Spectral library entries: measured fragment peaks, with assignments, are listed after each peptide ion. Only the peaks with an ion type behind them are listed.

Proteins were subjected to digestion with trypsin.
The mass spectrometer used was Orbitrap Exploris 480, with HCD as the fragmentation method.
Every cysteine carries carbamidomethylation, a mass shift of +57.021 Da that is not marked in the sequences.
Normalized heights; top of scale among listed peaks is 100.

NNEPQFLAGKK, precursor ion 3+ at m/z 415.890
[120.0805, 87] imm F
[129.1019, 81] y1-H2O
[130.0858, 13] y1-NH3
[147.1124, 24] y1
[186.1232, 34] internal GK
[198.1231, 7] internal PQ-CO
[202.1364, 12] y4²⁺
[212.0660, 21] b2-NH3
[226.1181, 40] internal PQ
[229.0928, 29] b2
[257.1602, 12] internal AGK
[258.6781, 8] y5²⁺
[275.2076, 9] y2
[332.2291, 33] y3
[341.1085, 9] b3-NH3
[358.1348, 28] b3
[373.1860, 17] internal PQF
[387.7282, 14] y7-NH3²⁺
[403.2653, 100] y4
[444.7675, 64] y8²⁺
[500.2838, 15] y9-H2O²⁺
[516.3495, 41] y5
[583.2458, 8] b5
[663.4181, 41] y6
[774.4485, 13] y7-NH3
[791.4760, 14] y7
[888.5287, 11] y8
Probability: 99%

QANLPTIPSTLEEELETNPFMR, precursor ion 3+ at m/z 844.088
[120.0806, 30] imm F
[158.0923, 14] y1-NH3
[175.1189, 31] y1
[200.1032, 20] b2
[215.1390, 14] internal TI
[243.1347, 15] internal LE
[259.0925, 20] internal EE
[297.1196, 26] b3-NH3
[314.1458, 27] b3
[427.2294, 39] b4
[528.2653, 26] internal PSTLE
[550.2802, 84] y4
[625.3303, 14] b6
[664.3231, 48] y5
[710.4182, 13] a7
[720.4030, 34] b7-H2O
[721.3944, 29] b7-NH3
[738.4146, 67] b7
[765.3701, 84] y6
[894.4124, 100] y7
[1007.4965, 55] y8
[1136.5292, 29] y9
[1265.5729, 39] y10
[1394.6195, 32] y11
Probability: 99%

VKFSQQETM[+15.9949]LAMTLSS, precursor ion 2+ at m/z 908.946
[120.0807, 38] imm F
[175.0711, 28] y2-H2O
[187.1440, 82] internal TL-CO
[193.0817, 90] y2
[201.1228, 61] internal LS
[215.0851, 41] internal MT-H2O
[215.1387, 62] internal TL
[228.1706, 42] b2
[233.0956, 26] internal MT
[302.1703, 26] internal TLS
[433.2111, 27] internal TM[+15.9949]LA
[539.2551, 37] b9-H2O²⁺
[548.2626, 55] b9²⁺
[604.8024, 58] b10²⁺
[631.3163, 30] b11-H2O²⁺
[640.3209, 57] b11²⁺
[718.3870, 34] b6
[747.3570, 33] b13-H2O²⁺
[847.4297, 31] b7
[1095.5110, 56] b9
[1208.5867, 51] b10
[1279.6327, 100] b11
[1410.6733, 27] b12
[1493.7119, 35] b13-H2O
Probability: 99%